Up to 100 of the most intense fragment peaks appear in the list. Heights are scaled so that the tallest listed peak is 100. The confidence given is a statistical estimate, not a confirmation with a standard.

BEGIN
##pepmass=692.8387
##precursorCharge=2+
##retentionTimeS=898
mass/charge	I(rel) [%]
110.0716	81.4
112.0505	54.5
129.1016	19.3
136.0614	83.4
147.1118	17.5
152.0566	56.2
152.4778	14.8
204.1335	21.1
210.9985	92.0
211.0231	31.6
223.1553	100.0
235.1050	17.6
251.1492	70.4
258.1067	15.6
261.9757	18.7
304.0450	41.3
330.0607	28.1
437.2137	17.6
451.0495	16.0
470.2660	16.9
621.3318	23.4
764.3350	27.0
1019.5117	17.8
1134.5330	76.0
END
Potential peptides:
1) HIDAALSEENTGK (prob. 0.99)
Modified residues: none
Formula: C57H93N17O23
Theoretical neutral mass: 1383.6630 Da
Precursor error: -0.1 ppm
Intensity explained: 51%
Backbone bonds with an ion: 6 of 12
Measured neutral mass: 1383.663 Da
Annotation:
110.0716  imm(H)
129.1016  y1-H2O+
147.1118  y1+
204.1335  y2+
223.1553  a2+
251.1492  b2+
258.1067  int DAA
437.2137  b4+
621.3318  b6+
764.3350  y7+
1019.5117  y10+
1134.5330  y11+

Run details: Proteins were subjected to digestion with trypsin. The instrument was Q Exactive HF.